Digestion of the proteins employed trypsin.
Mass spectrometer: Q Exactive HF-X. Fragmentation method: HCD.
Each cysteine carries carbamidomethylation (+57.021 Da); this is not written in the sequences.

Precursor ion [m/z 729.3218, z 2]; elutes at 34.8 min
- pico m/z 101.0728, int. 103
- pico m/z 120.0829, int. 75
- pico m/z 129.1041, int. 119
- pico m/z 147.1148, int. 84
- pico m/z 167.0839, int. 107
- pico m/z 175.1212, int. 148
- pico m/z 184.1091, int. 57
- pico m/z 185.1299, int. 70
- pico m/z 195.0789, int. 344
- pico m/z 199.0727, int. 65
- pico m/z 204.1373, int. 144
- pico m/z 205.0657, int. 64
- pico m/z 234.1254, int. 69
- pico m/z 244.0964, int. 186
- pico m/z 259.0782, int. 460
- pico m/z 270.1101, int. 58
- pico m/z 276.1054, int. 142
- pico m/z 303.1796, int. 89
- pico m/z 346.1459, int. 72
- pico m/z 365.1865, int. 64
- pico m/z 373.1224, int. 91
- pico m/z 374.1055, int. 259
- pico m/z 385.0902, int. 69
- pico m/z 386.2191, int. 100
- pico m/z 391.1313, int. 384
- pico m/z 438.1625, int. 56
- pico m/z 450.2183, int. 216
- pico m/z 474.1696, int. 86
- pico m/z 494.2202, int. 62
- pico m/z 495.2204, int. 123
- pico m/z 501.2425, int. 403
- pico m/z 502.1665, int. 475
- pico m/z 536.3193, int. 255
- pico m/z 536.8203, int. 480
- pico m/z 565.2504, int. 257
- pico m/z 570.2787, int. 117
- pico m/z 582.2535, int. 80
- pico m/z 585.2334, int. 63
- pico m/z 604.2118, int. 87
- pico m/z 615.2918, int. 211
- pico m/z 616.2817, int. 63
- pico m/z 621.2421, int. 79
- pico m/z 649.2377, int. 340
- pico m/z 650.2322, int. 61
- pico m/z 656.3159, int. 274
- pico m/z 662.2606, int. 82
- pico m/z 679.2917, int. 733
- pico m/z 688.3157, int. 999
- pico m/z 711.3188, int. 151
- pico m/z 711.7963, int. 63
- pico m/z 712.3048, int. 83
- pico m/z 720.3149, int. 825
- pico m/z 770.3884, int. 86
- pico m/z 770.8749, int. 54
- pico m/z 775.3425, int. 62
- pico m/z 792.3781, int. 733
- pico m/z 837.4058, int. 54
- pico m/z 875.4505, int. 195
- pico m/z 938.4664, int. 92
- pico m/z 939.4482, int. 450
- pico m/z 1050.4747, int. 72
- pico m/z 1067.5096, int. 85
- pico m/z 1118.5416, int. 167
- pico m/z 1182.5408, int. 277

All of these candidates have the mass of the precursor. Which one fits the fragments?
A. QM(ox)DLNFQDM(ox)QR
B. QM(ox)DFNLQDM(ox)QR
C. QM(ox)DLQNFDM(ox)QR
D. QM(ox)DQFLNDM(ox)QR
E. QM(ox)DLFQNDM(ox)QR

Answer D: QM(ox)DQFLNDM(ox)QR.

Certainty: 99%
Identified fragments:
101.07	a1
120.08	imm. F
175.12	y1
244.10	int DQ
259.08	b2-17
276.11	b2
303.18	y2
373.12	b3-18
374.11	b3-17
386.22	y3-64
391.13	b3
450.22	y3
502.17	b4-17
565.25	y4
615.29	y5-64
649.24	b5-17
662.26	y5-17
679.29	y5
720.31	precursor-18^2
792.38	y6
875.45	y7-64
939.45	y7
1050.47	y8-17
1067.51	y8
1118.54	y9-64
1182.54	y9